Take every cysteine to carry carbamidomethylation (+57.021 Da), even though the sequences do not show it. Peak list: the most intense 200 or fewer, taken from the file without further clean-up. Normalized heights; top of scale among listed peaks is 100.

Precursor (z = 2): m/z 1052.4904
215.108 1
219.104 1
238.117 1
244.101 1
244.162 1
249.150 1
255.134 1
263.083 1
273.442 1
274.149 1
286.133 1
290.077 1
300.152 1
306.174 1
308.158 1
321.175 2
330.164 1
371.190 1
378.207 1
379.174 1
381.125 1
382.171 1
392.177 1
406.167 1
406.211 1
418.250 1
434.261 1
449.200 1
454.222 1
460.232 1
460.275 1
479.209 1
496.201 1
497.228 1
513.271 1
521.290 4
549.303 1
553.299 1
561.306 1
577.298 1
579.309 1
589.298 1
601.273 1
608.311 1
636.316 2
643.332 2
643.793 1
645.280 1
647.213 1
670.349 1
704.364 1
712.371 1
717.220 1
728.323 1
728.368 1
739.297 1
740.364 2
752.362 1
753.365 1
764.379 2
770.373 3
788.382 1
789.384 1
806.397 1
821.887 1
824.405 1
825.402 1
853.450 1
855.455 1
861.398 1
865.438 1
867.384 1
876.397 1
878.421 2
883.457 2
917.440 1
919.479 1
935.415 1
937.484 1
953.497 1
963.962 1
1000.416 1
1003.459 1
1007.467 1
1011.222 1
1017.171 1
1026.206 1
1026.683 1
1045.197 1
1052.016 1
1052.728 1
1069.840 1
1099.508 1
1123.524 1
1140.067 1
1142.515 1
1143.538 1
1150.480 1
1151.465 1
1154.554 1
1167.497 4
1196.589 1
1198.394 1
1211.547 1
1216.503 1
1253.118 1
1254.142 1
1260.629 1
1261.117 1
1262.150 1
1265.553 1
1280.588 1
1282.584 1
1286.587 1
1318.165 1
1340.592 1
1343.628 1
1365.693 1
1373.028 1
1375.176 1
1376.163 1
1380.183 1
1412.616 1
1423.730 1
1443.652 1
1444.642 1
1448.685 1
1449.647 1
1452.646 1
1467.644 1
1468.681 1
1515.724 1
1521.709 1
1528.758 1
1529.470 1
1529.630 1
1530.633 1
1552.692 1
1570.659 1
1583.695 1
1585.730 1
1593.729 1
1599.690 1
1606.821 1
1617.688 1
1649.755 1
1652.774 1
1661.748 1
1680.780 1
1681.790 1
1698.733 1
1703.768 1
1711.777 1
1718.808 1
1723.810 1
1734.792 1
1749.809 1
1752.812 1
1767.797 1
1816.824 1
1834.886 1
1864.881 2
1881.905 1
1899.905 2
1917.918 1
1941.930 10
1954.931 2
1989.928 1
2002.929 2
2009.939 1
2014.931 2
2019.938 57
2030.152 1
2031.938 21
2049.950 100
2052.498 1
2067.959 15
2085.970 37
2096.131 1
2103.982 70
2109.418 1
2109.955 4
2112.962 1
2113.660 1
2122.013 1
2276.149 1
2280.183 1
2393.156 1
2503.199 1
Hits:
1. ADLAK[Hex]YICENQDSISSK	0.40
Measured neutral mass: 2102.966 Da
Explained peaks: 2103.982 precursor; 1167.497 y10; 521.290 y5; 321.175 y3; 636.316 y6; 878.421 y8; 643.332 b5-H2O; 764.379 y7; 2014.931 y16-H2O; 1899.905 y15-H2O; 1280.588 y11; 1007.467 y9; 434.261 y4; 1917.918 y15; 824.405 b6; 1443.652 y12; 937.484 b7; 806.397 b6-H2O; 861.398 y8-NH3; 371.190 b4; 867.384 y13^2+; 919.479 b7-H2O; 1150.480 y10-NH3; 300.152 b3; 1583.695 b12; 1340.592 b10; 1468.681 b11

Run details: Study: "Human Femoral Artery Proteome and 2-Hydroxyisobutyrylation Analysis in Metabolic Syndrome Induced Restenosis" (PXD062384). The material is from Homo sapiens. Tissue ground in liquid nitrogen, lysed in Triton X-100 buffer with protease inhibitors, acetone precipitated, trypsin digested, reduced and alkylated, desalted on Strata X SPE; Khib peptide enrichment for the modification analysis; timsTOF Pro LC-MS/MS. Proteins were subjected to digestion with trypsin. Measured on timsTOF Pro. Fragment peaks have been charge-reduced to 1+ wherever their charge could be determined.